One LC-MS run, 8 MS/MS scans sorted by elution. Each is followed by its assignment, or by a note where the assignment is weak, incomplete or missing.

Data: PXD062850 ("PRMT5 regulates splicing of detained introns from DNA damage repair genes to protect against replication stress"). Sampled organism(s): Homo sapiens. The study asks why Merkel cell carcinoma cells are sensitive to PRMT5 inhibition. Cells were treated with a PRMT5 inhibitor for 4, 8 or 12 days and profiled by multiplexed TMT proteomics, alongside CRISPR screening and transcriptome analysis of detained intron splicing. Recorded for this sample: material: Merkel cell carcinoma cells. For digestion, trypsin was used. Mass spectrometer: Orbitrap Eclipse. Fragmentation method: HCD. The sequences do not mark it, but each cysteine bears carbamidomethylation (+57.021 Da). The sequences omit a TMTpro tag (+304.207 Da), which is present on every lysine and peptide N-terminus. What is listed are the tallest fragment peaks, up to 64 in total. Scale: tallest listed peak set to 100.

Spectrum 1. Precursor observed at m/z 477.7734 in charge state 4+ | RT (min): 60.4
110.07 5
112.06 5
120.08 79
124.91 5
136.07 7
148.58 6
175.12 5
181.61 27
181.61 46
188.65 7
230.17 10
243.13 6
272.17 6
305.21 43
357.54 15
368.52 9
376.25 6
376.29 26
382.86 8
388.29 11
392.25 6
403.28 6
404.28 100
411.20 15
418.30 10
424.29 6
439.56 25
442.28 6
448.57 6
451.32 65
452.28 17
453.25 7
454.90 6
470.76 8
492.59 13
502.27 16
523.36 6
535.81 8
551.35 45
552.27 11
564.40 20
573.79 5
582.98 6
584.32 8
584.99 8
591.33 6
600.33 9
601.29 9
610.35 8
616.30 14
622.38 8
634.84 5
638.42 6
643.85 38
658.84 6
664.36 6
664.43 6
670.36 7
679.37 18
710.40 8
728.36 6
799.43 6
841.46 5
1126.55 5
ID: VFASELNAGIIK and a calcium ion in place of two protons (+37.947 Da), position not fixed by the fragments 90%
Precursor neutral mass: 1907.064 Da
Annotated peaks:
110.07 5 ?
112.06 5 ?
120.08 79 immonium F
124.91 5 ?
136.07 7 ?
148.58 6 ?
175.12 5 ?
181.61 27 ?
181.61 46 ?
188.65 7 ?
230.17 10 ?
243.13 6 ?
272.17 6 ?
305.21 43 tag ion
357.54 15 ?
368.52 9 ?
376.25 6 ?
376.29 26 a1
382.86 8 ?
388.29 11 ?
392.25 6 ?
403.28 6 y5(2+)
404.28 100 b1
411.20 15 ?
418.30 10 ?
424.29 6 ?
439.56 25 ?
442.28 6 ?
448.57 6 ?
451.32 65 y1
452.28 17 ?
453.25 7 ?
454.90 6 ?
470.76 8 ?
492.59 13 ?
502.27 16 ?
523.36 6 a2
535.81 8 ?
551.35 45 b2
552.27 11 ?
564.40 20 y2
573.79 5 ?
582.98 6 ?
584.32 8 ?
584.99 8 ?
591.33 6 y8-18(2+)
600.33 9 y8(2+)
601.29 9 ?
610.35 8 ?
616.30 14 ?
622.38 8 b3
634.84 5 y9-18(2+)
638.42 6 ?
643.85 38 y9(2+)
658.84 6 ?
664.36 6 ?
664.43 6 ?
670.36 7 y10-18(2+)
679.37 18 y10(2+)
710.40 8 ?
728.36 6 ?
799.43 6 ?
841.46 5 ?
1126.55 5 ?

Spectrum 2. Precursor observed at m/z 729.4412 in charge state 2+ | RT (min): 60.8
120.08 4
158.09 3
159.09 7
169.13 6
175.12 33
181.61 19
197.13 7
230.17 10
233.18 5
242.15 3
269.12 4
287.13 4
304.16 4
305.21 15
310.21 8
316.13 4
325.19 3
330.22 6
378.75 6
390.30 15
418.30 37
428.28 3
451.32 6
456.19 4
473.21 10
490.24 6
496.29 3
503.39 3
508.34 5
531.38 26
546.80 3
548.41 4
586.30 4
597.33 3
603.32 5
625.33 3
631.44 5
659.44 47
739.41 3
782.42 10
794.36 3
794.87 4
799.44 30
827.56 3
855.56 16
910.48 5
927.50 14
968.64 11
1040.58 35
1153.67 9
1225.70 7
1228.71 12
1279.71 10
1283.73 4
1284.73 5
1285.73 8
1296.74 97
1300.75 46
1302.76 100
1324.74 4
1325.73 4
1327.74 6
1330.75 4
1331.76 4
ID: LLQPVLWER 99%
Calculated mass: 1456.8727 Da | Intensity explained: 48% | Precursor neutral mass: 1456.868 Da
Annotated peaks:
120.08 4 ?
158.09 3 y1-17
159.09 7 immonium W
169.13 6 PV-28 internal
175.12 33 y1
181.61 19 ?
197.13 7 PV internal
230.17 10 ?
233.18 5 ?
242.15 3 LQ internal
269.12 4 ?
287.13 4 y2-17
304.16 4 y2
305.21 15 tag ion
310.21 8 PVL internal
316.13 4 WE internal
325.19 3 QPV internal
330.22 6 ?
378.75 6 ?
390.30 15 a1
418.30 37 b1
428.28 3 ?
451.32 6 ?
456.19 4 ?
473.21 10 y3-17
490.24 6 y3
496.29 3 PVLW internal
503.39 3 a2
508.34 5 ?
531.38 26 b2
546.80 3 ?
548.41 4 ?
586.30 4 y4-17
597.33 3 ?
603.32 5 y4
625.33 3 PVLWE internal
631.44 5 a3
659.44 47 b3
739.41 3 ?
782.42 10 y6-17
794.36 3 ?
794.87 4 ?
799.44 30 y6
827.56 3 a5
855.56 16 b5
910.48 5 y7-17
927.50 14 y7
968.64 11 b6
1040.58 35 y8
1153.67 9 ?
1225.70 7 ?
1228.71 12 ?
1279.71 10 ?
1283.73 4 ?
1284.73 5 ?
1285.73 8 ?
1296.74 97 ?
1300.75 46 ?
1302.76 100 ?
1324.74 4 ?
1325.73 4 ?
1327.74 6 ?
1330.75 4 ?
1331.76 4 ?

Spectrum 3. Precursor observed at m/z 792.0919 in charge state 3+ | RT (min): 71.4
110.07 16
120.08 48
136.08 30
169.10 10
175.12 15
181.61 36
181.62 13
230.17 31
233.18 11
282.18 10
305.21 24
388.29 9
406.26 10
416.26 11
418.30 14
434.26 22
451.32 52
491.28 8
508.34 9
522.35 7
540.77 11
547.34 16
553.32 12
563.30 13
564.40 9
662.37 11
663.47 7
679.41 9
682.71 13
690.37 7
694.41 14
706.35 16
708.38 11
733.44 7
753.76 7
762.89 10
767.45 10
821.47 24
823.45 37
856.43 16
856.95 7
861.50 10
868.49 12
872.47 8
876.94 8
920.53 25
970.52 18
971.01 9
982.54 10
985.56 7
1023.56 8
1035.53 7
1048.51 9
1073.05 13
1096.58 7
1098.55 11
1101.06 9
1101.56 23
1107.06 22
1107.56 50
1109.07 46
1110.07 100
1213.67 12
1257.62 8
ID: unidentified
Precursor neutral mass: 2373.254 Da

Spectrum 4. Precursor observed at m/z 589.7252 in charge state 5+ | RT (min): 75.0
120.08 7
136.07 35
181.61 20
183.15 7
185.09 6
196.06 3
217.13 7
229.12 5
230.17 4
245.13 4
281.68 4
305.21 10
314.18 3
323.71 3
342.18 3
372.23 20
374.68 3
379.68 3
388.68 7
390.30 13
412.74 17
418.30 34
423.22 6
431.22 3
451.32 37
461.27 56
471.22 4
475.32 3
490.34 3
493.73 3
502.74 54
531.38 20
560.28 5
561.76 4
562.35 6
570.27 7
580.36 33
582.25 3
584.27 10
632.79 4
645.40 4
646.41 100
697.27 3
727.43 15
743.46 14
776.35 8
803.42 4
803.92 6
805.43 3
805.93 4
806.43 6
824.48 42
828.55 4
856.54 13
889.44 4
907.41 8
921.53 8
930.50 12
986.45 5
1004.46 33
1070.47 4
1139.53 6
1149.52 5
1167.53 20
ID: IIDPLPPIDHSEIDYPPFEK via the M+1 peak 99%
Calculated mass: 2942.5927 Da | Intensity explained: 63% | Precursor neutral mass: 2943.590 Da (M+1 peak)
Annotated peaks:
120.08 7 immonium F
136.07 35 immonium Y
181.61 20 ?
183.15 7 ?
185.09 6 ?
196.06 3 ?
217.13 7 PF-28 internal
229.12 5 ID internal
230.17 4 ?
245.13 4 PF internal
281.68 4 y2-18(2+)
305.21 10 tag ion
314.18 3 ?
323.71 3 ?
342.18 3 PPF internal
372.23 20 ?
374.68 3 ?
379.68 3 ?
388.68 7 ?
390.30 13 a1
412.74 17 y4(2+)
418.30 34 b1
423.22 6 DPLP internal
431.22 3 ?
451.32 37 y1
461.27 56 y5(2+)
471.22 4 PPFE internal
475.32 3 ?
490.34 3 ?
493.73 3 ?
502.74 54 ?
531.38 20 b2
560.28 5 PPIDH internal
561.76 4 ?
562.35 6 y2-18
570.27 7 ?
580.36 33 y2
582.25 3 ?
584.27 10 ?
632.79 4 ?
645.40 4 ?
646.41 100 b3
697.27 3 ?
727.43 15 y3
743.46 14 b4
776.35 8 ?
803.42 4 ?
803.92 6 ?
805.43 3 ?
805.93 4 ?
806.43 6 ?
824.48 42 y4
828.55 4 a5
856.54 13 b5
889.44 4 ?
907.41 8 ?
921.53 8 y5
930.50 12 b14(2+)
986.45 5 ?
1004.46 33 ?
1070.47 4 ?
1139.53 6 ?
1149.52 5 ?
1167.53 20 ?

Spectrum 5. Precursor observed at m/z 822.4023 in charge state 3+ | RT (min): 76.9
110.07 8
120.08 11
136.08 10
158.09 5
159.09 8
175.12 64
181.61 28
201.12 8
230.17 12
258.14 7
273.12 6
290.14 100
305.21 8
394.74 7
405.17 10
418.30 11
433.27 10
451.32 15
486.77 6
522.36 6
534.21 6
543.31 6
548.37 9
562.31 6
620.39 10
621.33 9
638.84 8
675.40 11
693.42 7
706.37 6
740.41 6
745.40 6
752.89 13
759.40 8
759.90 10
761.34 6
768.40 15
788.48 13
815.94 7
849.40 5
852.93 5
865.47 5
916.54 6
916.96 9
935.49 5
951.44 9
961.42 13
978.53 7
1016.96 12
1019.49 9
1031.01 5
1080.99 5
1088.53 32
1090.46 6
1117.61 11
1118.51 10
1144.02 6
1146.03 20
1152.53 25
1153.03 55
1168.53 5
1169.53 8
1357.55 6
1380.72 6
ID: QMGFPLIYVEAEQVEDDR, carrying a sodium ion in place of a proton (+21.982 Da) at an undetermined site 90%
Precursor neutral mass: 2464.185 Da
Annotated peaks:
110.07 8 ?
120.08 11 immonium F
136.08 10 immonium Y
158.09 5 y1-17
159.09 8 ?
175.12 64 y1
181.61 28 ?
201.12 8 ?
230.17 12 ?
258.14 7 ?
273.12 6 y2-17
290.14 100 y2
305.21 8 tag ion
394.74 7 ?
405.17 10 y3
418.30 11 ?
433.27 10 b1
451.32 15 ?
486.77 6 ?
522.36 6 ?
534.21 6 y4
543.31 6 ?
548.37 9 ?
562.31 6 ?
620.39 10 ?
621.33 9 b3
638.84 8 ?
675.40 11 ?
693.42 7 ?
706.37 6 ?
740.41 6 a4
745.40 6 ?
752.89 13 ?
759.40 8 ?
759.90 10 ?
761.34 6 y6
768.40 15 b4
788.48 13 ?
815.94 7 ?
849.40 5 y14(2+)
852.93 5 ?
865.47 5 ?
916.54 6 ?
916.96 9 ?
935.49 5 ?
951.44 9 y16(2+)
961.42 13 y8
978.53 7 b6
1016.96 12 y17(2+)
1019.49 9 ?
1031.01 5 ?
1080.99 5 ?
1088.53 32 ?
1090.46 6 ?
1117.61 11 ?
1118.51 10 ?
1144.02 6 ?
1146.03 20 ?
1152.53 25 ?
1153.03 55 ?
1168.53 5 ?
1169.53 8 ?
1357.55 6 y11-17
1380.72 6 ?

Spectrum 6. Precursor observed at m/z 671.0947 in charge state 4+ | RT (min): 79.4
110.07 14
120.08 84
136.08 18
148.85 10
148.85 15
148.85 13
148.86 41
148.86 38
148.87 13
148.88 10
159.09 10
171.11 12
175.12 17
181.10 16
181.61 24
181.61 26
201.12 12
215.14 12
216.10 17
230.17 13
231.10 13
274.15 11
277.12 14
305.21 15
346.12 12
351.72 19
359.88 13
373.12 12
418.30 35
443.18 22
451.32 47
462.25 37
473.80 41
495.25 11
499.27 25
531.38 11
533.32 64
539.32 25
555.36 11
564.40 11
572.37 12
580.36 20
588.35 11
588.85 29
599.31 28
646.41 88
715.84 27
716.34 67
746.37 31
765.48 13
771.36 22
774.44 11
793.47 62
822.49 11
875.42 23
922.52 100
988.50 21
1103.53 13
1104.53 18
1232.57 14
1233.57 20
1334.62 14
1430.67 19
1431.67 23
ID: LDLFEISQPTEDLEFHGVMR via the M+1 peak 99%
Calculated mass: 2679.3539 Da | Intensity explained: 59% | Precursor neutral mass: 2680.350 Da (M+1 peak)
Annotated peaks:
110.07 14 immonium H
120.08 84 immonium F
136.08 18 ?
148.85 10 ?
148.85 15 ?
148.85 13 ?
148.86 41 ?
148.86 38 ?
148.87 13 ?
148.88 10 ?
159.09 10 ?
171.11 12 ?
175.12 17 y1
181.10 16 ?
181.61 24 ?
181.61 26 ?
201.12 12 IS internal
215.14 12 ?
216.10 17 SQ internal
230.17 13 ?
231.10 13 TE internal
274.15 11 ?
277.12 14 FE internal
305.21 15 tag ion
346.12 12 TED internal
351.72 19 ?
359.88 13 ?
373.12 12 ?
418.30 35 b1
443.18 22 PTED internal
451.32 47 ?
462.25 37 y4
473.80 41 ?
495.25 11 ?
499.27 25 ?
531.38 11 ?
533.32 64 b2
539.32 25 ?
555.36 11 ?
564.40 11 ?
572.37 12 ?
580.36 20 ?
588.35 11 ?
588.85 29 ?
599.31 28 y5
646.41 88 b3
715.84 27 y12(2+)
716.34 67 y12(2+) M+1
746.37 31 y6
765.48 13 a4
771.36 22 ?
774.44 11 ?
793.47 62 b4
822.49 11 ?
875.42 23 y7
922.52 100 b5
988.50 21 y8
1103.53 13 y9
1104.53 18 y9 M+1
1232.57 14 y10
1233.57 20 y10 M+1
1334.62 14 ?
1430.67 19 y12
1431.67 23 y12 M+1

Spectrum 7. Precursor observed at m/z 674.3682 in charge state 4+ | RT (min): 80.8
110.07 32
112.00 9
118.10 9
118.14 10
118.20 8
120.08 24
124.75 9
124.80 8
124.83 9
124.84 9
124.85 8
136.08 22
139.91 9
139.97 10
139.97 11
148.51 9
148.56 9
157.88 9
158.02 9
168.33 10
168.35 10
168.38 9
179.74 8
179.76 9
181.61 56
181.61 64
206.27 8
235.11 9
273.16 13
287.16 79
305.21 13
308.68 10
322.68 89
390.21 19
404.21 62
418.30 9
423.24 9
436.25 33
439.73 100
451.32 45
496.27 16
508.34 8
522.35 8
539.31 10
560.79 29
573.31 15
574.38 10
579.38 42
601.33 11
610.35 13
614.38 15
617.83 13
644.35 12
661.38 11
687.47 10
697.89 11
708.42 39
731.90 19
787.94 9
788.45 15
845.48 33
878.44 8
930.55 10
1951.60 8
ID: MHAYALELLFDQLHEGAK 99%
Calculated mass: 2693.4496 Da | Intensity explained: 60% | Precursor neutral mass: 2693.444 Da
Annotated peaks:
110.07 32 immonium H
112.00 9 ?
118.10 9 ?
118.14 10 ?
118.20 8 ?
120.08 24 immonium F
124.75 9 ?
124.80 8 ?
124.83 9 ?
124.84 9 ?
124.85 8 ?
136.08 22 immonium Y
139.91 9 ?
139.97 10 ?
139.97 11 ?
148.51 9 ?
148.56 9 ?
157.88 9 ?
158.02 9 ?
168.33 10 ?
168.35 10 ?
168.38 9 ?
179.74 8 ?
179.76 9 ?
181.61 56 ?
181.61 64 ?
206.27 8 ?
235.11 9 AY internal
273.16 13 ?
287.16 79 b2(2+)
305.21 13 tag ion
308.68 10 ?
322.68 89 b3(2+)
390.21 19 ?
404.21 62 b4(2+)
418.30 9 ?
423.24 9 y5(2+)
436.25 33 b1
439.73 100 b5(2+)
451.32 45 y1
496.27 16 b6(2+)
508.34 8 ?
522.35 8 y2
539.31 10 ?
560.79 29 b7(2+)
573.31 15 b2
574.38 10 ?
579.38 42 y3
601.33 11 y8(2+)
610.35 13 ?
614.38 15 ?
617.83 13 ?
644.35 12 b3
661.38 11 ?
687.47 10 ?
697.89 11 ?
708.42 39 y4
731.90 19 ?
787.94 9 y11(2+)
788.45 15 y11(2+) M+1
845.48 33 y5
878.44 8 b5
930.55 10 ?
1951.60 8 ?

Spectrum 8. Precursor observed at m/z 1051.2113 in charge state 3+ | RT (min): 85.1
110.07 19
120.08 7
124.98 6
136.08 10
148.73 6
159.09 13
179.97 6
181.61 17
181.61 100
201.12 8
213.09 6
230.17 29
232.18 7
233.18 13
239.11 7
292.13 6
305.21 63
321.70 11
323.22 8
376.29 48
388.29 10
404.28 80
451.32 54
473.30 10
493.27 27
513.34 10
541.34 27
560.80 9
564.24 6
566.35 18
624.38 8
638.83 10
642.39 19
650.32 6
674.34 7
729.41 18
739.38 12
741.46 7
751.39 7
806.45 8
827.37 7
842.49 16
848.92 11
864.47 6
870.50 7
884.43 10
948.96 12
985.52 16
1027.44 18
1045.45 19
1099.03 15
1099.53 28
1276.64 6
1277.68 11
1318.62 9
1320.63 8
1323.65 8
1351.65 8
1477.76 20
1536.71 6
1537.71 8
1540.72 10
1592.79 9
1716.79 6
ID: VHTVEDYQAIVDAEWNILYDK plus a sodium ion in place of a proton (+21.982 Da), site not determined 90%
Precursor neutral mass: 3150.612 Da
Annotated peaks:
110.07 19 immonium H
120.08 7 ?
124.98 6 ?
136.08 10 immonium Y
148.73 6 ?
159.09 13 immonium W
179.97 6 ?
181.61 17 ?
181.61 100 ?
201.12 8 TV internal
213.09 6 ?
230.17 29 ?
232.18 7 ?
233.18 13 ?
239.11 7 HT internal
292.13 6 YQ internal
305.21 63 tag ion
321.70 11 b3(2+)
323.22 8 ?
376.29 48 a1
388.29 10 ?
404.28 80 b1
451.32 54 y1
473.30 10 ?
493.27 27 b6(2+)
513.34 10 a2
541.34 27 b2
560.80 9 ?
564.24 6 ?
566.35 18 y2
624.38 8 b3-18
638.83 10 b8(2+)
642.39 19 b3
650.32 6 ?
674.34 7 b9(2+)
729.41 18 y3
739.38 12 ?
741.46 7 b4
751.39 7 ?
806.45 8 ?
827.37 7 ?
842.49 16 y4
848.92 11 b12(2+)
864.47 6 ?
870.50 7 b5
884.43 10 ?
948.96 12 b14(2+)
985.52 16 b6
1027.44 18 ?
1045.45 19 ?
1099.03 15 b16(2+)
1099.53 28 b16(2+) M+1
1276.64 6 b8
1277.68 11 ?
1318.62 9 ?
1320.63 8 ?
1323.65 8 ?
1351.65 8 ?
1477.76 20 ?
1536.71 6 ?
1537.71 8 ?
1540.72 10 ?
1592.79 9 y10
1716.79 6 ?